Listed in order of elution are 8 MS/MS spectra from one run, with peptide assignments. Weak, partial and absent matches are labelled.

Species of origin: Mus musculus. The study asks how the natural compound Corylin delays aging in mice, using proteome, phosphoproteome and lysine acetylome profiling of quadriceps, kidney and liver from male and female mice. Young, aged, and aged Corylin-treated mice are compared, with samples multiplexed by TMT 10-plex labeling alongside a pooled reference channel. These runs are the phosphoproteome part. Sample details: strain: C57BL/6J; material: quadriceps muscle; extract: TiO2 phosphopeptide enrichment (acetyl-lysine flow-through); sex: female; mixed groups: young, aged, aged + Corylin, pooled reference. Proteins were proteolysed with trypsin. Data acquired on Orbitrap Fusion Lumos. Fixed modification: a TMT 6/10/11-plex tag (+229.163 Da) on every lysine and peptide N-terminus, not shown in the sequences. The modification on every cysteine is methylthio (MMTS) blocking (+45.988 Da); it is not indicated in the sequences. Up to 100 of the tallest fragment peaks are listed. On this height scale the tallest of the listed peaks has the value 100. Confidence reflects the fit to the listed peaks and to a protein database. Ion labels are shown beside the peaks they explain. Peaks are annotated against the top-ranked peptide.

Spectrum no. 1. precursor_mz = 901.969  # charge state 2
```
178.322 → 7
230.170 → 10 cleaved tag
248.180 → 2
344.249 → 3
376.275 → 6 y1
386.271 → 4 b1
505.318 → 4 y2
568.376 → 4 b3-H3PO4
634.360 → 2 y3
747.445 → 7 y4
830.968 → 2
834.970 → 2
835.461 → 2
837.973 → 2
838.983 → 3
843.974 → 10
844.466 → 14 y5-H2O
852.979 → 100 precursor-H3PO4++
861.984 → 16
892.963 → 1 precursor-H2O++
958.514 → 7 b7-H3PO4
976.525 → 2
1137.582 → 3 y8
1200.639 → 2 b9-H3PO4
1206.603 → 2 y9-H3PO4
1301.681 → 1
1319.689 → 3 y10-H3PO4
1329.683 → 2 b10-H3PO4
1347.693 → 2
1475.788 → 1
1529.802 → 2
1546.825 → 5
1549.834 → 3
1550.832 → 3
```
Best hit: RLS[+79.9663]STSDIEEK
Estimated confidence: 90%
Elemental formula: C67[13C]8H130N17[15N]2O29P
Intensity explained: 72%

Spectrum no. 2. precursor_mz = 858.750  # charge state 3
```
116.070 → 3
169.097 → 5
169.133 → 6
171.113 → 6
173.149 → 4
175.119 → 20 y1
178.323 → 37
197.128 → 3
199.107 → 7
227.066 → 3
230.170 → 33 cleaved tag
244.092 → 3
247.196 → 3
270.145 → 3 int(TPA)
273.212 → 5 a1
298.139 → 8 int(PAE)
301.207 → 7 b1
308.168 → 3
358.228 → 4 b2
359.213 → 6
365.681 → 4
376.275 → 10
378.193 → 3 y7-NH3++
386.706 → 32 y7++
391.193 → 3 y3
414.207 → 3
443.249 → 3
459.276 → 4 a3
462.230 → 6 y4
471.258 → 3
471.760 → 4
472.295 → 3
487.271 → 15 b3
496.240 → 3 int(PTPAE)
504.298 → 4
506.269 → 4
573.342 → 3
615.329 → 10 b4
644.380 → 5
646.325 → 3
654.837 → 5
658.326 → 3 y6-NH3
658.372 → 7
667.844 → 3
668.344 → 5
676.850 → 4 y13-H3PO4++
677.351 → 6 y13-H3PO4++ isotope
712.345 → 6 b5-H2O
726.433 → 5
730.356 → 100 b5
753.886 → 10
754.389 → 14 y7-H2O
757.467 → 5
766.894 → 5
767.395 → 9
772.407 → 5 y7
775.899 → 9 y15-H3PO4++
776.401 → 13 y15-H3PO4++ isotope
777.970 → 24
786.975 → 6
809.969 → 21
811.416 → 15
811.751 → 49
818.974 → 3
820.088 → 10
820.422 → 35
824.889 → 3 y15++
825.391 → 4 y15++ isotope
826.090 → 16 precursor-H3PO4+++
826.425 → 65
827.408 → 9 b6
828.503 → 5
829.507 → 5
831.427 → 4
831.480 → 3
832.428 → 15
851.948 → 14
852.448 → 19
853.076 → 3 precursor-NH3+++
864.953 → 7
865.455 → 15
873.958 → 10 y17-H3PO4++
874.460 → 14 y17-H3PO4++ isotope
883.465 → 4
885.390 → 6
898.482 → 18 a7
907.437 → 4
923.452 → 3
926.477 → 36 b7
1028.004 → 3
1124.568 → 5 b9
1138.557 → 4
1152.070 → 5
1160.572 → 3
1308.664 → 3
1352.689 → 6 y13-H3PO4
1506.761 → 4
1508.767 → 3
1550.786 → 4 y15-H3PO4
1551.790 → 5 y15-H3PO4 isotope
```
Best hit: AGEQDPVPTPAELTS[+79.9663]PGRASER
Estimated confidence: 90%
Other contenders: AGEQDPVPTPAELT[+79.9663]SPGRASER 10%
Too few site-determining ions to place the modification firmly.
Elemental formula: C102[13C]4H174N30[15N]O41P
Intensity explained: 45%

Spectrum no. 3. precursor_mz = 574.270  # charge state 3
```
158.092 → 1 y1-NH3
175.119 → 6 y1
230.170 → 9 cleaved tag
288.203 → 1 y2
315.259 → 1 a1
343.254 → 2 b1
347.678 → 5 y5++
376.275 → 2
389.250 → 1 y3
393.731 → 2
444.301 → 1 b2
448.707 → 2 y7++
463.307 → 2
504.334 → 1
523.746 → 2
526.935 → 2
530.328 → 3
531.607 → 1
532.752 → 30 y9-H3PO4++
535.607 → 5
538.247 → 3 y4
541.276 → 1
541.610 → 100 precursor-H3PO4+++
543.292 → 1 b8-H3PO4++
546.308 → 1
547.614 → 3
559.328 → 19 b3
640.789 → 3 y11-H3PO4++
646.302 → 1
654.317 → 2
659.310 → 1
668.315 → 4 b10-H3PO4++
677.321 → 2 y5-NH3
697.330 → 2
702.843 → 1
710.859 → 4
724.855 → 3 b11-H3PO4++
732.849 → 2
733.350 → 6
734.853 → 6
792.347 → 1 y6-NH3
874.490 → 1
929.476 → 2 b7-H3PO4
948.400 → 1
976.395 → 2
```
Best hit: ITDVS[+79.9663]SDRCTIR
Estimated confidence: 90%
Other contenders: ITDVSS[+79.9663]DRCTIR 10%
Too few site-determining ions to place the modification firmly.
Elemental formula: C63[13C]4H119N19[15N]O26PS2
Intensity explained: 78%

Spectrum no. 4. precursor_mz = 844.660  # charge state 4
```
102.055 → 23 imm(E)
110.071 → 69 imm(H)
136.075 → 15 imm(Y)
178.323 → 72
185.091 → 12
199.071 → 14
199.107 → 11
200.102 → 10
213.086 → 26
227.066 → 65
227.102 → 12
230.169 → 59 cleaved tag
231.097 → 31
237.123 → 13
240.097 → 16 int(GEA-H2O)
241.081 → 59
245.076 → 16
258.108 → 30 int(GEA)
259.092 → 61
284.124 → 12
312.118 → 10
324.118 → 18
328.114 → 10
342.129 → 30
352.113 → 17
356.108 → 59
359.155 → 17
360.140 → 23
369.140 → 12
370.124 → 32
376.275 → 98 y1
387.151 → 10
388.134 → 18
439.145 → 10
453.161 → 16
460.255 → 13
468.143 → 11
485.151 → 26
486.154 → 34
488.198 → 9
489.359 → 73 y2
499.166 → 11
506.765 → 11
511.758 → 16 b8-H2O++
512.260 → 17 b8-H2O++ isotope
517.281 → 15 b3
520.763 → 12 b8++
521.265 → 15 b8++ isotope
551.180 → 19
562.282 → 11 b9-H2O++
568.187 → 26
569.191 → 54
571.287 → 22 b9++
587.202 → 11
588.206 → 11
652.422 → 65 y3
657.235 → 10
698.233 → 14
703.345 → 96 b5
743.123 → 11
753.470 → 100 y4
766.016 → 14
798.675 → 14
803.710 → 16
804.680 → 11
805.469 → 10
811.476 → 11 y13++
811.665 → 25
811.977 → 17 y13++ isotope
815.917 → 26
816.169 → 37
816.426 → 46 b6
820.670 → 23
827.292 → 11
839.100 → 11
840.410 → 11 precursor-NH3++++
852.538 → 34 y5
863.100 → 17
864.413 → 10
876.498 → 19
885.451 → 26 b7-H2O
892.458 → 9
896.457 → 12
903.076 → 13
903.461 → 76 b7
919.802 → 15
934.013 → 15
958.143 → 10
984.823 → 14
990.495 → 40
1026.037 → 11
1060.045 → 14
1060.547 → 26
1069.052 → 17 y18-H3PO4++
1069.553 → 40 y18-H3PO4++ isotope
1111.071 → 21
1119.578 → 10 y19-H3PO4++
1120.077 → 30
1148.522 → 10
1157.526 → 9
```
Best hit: TGEADLSHTSS[+79.9663]DDESRAGTPSLVTYLK
Estimated confidence: 35%
Other contenders: TGEADLSHTS[+79.9663]SDDESRAGTPSLVTYLK 25%; TGEADLSHTSSDDESRAGT[+79.9663]PSLVTYLK 10%; TGEADLSHTSSDDES[+79.9663]RAGTPSLVTYLK 5%
Too few site-determining ions to place the modification firmly.

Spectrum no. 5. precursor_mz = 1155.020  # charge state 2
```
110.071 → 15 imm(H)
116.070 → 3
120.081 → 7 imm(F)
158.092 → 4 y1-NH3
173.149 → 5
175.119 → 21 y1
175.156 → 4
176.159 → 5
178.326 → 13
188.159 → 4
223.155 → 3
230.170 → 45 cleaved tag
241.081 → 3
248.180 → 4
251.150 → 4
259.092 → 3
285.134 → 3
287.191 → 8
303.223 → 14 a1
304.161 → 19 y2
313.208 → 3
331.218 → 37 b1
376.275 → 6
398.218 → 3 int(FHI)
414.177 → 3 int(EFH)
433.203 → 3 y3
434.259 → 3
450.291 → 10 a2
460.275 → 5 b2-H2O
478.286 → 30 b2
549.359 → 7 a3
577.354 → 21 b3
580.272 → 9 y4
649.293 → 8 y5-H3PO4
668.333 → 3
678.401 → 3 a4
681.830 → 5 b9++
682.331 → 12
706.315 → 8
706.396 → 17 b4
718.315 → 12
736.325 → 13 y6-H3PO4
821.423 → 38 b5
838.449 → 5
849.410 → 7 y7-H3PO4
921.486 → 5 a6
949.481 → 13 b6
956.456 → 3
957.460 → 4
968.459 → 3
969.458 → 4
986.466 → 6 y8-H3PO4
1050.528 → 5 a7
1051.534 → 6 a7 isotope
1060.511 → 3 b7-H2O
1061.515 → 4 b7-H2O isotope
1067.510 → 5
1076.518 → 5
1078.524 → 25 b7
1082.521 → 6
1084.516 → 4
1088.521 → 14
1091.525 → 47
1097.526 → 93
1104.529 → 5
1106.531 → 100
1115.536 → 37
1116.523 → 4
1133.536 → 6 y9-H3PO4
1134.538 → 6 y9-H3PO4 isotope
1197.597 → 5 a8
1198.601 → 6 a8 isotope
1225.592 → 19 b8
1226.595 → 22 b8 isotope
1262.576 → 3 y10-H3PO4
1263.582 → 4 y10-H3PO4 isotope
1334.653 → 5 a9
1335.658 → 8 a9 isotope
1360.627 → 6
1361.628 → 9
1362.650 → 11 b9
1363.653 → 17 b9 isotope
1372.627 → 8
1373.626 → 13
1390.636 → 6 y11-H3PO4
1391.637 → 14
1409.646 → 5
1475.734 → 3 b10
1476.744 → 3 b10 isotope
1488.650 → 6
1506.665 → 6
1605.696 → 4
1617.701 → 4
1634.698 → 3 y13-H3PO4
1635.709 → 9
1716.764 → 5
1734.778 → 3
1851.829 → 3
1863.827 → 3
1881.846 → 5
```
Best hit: TFVEDQEFHISS[+79.9663]FEER
Estimated confidence: 90%
Other contenders: TFVEDQEFHIS[+79.9663]SFEER 5%
Too few site-determining ions to place the modification firmly.
Elemental formula: C97[13C]4H147N23[15N]O36P
Intensity explained: 49%

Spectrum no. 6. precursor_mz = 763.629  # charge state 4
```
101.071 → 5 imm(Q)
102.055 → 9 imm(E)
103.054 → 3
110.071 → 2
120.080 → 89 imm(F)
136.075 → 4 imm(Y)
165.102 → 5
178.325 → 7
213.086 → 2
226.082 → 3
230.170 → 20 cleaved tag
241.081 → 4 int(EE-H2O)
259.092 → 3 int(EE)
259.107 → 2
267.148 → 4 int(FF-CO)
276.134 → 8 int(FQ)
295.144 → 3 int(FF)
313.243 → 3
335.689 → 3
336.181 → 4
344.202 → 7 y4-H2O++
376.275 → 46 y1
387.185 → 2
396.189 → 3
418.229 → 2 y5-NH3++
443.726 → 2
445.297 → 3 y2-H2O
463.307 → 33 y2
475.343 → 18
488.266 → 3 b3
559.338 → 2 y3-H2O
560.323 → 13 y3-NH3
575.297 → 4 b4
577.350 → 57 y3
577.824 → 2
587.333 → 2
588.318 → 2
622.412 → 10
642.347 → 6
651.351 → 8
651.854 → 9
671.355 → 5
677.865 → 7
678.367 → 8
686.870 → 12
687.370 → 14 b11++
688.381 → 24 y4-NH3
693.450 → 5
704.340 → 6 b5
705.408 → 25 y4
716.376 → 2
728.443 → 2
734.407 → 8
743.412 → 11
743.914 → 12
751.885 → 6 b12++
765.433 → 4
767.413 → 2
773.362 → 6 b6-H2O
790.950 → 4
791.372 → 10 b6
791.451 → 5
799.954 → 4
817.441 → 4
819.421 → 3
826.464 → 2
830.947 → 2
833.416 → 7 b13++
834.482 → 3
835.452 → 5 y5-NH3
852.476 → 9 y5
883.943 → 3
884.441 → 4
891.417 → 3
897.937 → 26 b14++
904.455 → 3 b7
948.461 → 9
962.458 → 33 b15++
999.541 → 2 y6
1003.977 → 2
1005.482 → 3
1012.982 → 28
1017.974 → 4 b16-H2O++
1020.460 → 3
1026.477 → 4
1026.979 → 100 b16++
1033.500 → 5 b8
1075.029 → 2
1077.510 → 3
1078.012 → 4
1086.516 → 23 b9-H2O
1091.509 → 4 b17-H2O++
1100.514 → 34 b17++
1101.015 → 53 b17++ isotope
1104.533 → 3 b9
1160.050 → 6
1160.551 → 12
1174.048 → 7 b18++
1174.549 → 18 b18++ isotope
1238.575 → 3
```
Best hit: GNSSESIEAIREYEEEFFQNSK
Estimated confidence: 99%
Elemental formula: C127[13C]8H205N31[15N]2O47
Intensity explained: 72%

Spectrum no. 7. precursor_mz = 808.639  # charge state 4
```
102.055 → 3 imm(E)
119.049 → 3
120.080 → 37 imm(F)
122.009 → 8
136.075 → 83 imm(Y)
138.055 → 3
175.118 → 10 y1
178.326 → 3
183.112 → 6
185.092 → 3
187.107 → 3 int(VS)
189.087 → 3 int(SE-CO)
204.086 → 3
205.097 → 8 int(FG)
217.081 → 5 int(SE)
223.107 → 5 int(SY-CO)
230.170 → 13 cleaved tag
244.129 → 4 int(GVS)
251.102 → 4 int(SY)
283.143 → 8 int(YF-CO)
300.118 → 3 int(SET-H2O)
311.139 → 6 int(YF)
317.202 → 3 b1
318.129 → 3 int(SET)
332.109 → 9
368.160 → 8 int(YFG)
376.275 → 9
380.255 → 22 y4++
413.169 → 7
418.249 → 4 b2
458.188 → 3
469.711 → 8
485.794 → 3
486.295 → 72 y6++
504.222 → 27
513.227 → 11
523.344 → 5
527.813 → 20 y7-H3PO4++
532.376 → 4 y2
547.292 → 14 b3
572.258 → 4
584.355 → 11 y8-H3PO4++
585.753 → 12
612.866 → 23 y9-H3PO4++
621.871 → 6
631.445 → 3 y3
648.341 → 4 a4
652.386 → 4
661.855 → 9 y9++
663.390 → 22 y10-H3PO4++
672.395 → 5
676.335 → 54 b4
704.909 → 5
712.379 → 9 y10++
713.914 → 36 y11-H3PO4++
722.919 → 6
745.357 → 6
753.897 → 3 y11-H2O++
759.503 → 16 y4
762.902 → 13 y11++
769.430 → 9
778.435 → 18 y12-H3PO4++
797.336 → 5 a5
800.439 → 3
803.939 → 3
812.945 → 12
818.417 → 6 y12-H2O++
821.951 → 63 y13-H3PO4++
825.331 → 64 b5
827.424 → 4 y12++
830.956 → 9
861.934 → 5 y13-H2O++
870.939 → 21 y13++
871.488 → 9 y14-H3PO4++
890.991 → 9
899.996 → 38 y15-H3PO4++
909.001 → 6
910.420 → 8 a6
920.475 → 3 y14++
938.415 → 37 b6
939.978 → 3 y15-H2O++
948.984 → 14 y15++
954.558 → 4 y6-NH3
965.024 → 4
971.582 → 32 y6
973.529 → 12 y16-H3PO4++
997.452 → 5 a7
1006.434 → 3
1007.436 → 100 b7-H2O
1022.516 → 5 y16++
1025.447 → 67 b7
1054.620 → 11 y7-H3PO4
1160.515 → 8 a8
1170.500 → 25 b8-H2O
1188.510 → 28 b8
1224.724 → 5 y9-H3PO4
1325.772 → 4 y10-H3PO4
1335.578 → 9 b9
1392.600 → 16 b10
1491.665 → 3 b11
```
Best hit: STEECLSYFGVSETTGLT[+79.9663]PDQVKR
Estimated confidence: 99%
Elemental formula: C130[13C]8H222N31[15N]2O49PS2
Intensity explained: 85%

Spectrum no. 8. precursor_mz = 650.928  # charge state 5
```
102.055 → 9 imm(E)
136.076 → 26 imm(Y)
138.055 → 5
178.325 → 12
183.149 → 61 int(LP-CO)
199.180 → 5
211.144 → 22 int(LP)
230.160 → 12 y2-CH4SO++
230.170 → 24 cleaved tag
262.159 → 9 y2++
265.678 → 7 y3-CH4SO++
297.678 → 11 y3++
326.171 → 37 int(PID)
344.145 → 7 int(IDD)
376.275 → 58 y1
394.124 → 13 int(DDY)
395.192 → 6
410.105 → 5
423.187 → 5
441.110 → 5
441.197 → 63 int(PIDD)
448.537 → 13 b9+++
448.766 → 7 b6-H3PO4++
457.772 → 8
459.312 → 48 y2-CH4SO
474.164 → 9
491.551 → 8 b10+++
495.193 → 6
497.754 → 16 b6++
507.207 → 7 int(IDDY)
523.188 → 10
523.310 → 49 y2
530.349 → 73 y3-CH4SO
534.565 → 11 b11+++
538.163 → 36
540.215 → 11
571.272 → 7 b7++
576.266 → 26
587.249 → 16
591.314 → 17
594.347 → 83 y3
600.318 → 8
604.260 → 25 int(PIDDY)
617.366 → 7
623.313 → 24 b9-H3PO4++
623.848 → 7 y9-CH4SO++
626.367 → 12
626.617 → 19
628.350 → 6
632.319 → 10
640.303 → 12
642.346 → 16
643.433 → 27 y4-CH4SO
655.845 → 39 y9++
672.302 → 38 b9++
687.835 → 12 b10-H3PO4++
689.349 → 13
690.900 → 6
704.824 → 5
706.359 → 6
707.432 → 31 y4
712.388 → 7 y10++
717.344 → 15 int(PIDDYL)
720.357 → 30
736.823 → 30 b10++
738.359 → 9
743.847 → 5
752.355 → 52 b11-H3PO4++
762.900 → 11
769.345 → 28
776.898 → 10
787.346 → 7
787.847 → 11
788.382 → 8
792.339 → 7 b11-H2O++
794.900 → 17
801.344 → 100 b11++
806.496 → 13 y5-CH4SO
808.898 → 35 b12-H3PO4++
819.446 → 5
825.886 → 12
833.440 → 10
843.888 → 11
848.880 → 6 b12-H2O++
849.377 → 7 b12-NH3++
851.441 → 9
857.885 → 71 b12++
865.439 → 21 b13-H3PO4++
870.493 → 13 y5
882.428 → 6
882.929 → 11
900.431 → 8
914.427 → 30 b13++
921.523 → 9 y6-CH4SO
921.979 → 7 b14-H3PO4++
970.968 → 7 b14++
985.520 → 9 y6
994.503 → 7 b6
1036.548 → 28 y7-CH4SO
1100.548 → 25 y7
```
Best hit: RRS[+79.9663]LGDM[+15.9949]SDEELLLPIDDYLAM[+15.9949]K
Estimated confidence: 98%
Elemental formula: C131[13C]8H231N32[15N]2O48PS2
Intensity explained: 73%